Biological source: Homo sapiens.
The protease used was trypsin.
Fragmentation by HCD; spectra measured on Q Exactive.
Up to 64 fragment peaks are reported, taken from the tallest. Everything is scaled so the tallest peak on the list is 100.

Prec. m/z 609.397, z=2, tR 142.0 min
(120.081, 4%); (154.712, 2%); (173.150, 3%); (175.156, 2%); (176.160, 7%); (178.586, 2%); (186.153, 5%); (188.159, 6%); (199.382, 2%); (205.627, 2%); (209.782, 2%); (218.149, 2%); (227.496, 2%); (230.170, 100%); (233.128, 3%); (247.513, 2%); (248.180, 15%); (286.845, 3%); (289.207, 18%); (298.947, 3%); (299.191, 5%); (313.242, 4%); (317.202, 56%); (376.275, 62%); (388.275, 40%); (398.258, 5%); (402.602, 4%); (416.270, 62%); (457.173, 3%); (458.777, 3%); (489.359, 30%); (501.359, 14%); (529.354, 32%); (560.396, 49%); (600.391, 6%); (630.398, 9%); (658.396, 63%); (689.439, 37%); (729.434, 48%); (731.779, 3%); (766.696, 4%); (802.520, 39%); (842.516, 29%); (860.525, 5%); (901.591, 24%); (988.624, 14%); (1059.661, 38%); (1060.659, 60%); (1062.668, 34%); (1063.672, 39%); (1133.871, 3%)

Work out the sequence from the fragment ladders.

The neutral mass calculated from the precursor m/z 609.397 and charge 2+ is 1216.779 Da.

Take water plus a proton (19.018) as the start and read the y series from the C-terminus:
y1 376.275: +357.257 = K(+229.16)
y2 489.359: +113.084 = L/I
y3 560.396: +71.037 = A
y4 689.439: +129.043 = E
y5 802.520: +113.081 = L/I
y6 901.591: +99.071 = V
Gap from the last y ion to MH+: 316.20 = S with the terminal +229.16

b ladder (N-terminus first), start = proton (1.007):
b1 317.202: +316.195 = S with the terminal +229.16
b2 416.270: +99.068 = V
b3 529.354: +113.084 = L/I
b4 658.396: +129.042 = E
b5 729.434: +71.038 = A
b6 842.516: +113.082 = L/I
MH+ minus water minus the last b ion: 357.26 = K(+229.16)

Match: [TMT6plex]-SVIEALK[TMT6plex], calculated mass 1216.780 Da. These steps cannot tell L from I.

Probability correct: 99%
Fragment assignments: cleaved tag = 230.170, a1+ = 289.207, b1+ = 317.202, y1+ = 376.275, a2+ = 388.275, b2-H2O+ = 398.258, b2+ = 416.270, y2+ = 489.359, a3+ = 501.359, b3+ = 529.354, y3+ = 560.396, p-H2O++ = 600.391, a4+ = 630.398, b4+ = 658.396, y4+ = 689.439, b5+ = 729.434, y5+ = 802.520, b6+ = 842.516, y6+ = 901.591